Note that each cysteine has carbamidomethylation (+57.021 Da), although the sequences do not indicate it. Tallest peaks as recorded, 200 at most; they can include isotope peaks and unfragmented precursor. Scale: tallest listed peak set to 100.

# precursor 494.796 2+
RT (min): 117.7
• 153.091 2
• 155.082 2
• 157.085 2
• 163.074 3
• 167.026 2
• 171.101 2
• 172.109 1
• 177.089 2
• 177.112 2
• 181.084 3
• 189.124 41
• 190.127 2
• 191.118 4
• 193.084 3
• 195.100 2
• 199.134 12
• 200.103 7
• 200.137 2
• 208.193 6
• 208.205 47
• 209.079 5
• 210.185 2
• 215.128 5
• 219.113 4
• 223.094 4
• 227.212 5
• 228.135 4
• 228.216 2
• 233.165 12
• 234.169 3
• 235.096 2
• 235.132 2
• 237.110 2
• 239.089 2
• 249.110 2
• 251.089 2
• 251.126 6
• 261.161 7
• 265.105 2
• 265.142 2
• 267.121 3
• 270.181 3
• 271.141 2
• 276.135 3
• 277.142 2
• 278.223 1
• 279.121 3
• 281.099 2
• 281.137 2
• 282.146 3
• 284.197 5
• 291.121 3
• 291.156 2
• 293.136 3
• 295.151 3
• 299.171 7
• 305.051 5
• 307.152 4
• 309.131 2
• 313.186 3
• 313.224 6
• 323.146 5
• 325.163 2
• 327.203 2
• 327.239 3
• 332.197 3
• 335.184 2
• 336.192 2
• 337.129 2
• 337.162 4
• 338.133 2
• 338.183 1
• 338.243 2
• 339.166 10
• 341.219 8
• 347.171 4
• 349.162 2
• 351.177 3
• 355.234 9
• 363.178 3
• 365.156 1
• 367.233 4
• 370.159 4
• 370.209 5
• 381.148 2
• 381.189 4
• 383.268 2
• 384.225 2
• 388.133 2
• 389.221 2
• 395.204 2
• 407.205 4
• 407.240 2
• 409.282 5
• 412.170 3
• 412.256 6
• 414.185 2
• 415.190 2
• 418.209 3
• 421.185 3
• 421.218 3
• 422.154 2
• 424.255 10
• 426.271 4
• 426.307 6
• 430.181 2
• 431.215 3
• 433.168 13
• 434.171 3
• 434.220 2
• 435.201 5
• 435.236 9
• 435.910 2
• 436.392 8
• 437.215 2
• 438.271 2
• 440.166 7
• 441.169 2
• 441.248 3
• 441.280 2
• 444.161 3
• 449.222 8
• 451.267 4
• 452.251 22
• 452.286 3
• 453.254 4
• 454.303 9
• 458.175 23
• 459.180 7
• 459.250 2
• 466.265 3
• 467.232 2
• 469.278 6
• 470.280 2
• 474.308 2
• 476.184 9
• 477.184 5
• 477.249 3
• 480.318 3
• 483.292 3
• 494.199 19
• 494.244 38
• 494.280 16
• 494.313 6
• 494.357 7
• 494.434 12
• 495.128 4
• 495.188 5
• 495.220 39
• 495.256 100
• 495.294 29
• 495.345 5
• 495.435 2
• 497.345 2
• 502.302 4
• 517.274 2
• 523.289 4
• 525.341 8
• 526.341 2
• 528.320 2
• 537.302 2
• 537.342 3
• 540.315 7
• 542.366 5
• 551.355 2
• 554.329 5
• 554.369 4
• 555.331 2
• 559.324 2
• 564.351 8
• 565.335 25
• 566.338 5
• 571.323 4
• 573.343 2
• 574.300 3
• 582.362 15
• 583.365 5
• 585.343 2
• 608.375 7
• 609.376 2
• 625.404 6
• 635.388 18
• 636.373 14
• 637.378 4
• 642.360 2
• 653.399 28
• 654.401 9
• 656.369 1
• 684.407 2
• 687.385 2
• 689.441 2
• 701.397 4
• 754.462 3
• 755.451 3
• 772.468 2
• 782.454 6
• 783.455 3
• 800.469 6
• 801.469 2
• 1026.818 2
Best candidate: QAVGLLAFLG [very high]
PTMs: none
Intensity explained: 27%
Backbone bonds with an ion: 6 of 9
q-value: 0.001
From protein: Fractalkine (Cx3cl1, O35188)
Protein's organism: Mus musculus
Precursor neutral mass: 987.577 Da
Specificity: one end was not made by the enzyme
Order taken from the database: Q1-A2, G4-L5, L9-G10
Peak annotations: a2 (172.109); y2 (189.124); y2 isotope (190.127); b2 (200.103); internal AVG (228.135); internal VGL (270.181); b3-NH3 (282.146); internal GLL (284.197); b3 (299.171); internal LAF (332.197); b4-H2O (338.183); b4-NH3 (339.166); internal AVGL (341.219); internal GLLA (355.234); internal VGLL (383.268); y4-H2O (389.221); a5 (441.280); b5-H2O (451.267); b5-NH3 (452.251); b5-NH3 isotope (453.254); b5 (469.278); b5 isotope (470.280); a6 (554.369); b6-H2O (564.351); b6-NH3 (565.335); b6-NH3 isotope (566.338); b6 (582.362); b6 isotope (583.365); a7 (625.404); b7-H2O (635.388); b7-NH3 (636.373); b7-NH3 isotope (637.378); b7 (653.399); b7 isotope (654.401); a8 (772.468); b8-H2O (782.454); b8-H2O isotope (783.455); b8 (800.469); b8 isotope (801.469)

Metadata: Species of origin: Mus musculus. Conditions of this sample: material: cerebrospinal fluid. Proteins were cut into peptides with trypsin. Spectra were recorded on Q Exactive HF using HCD fragmentation.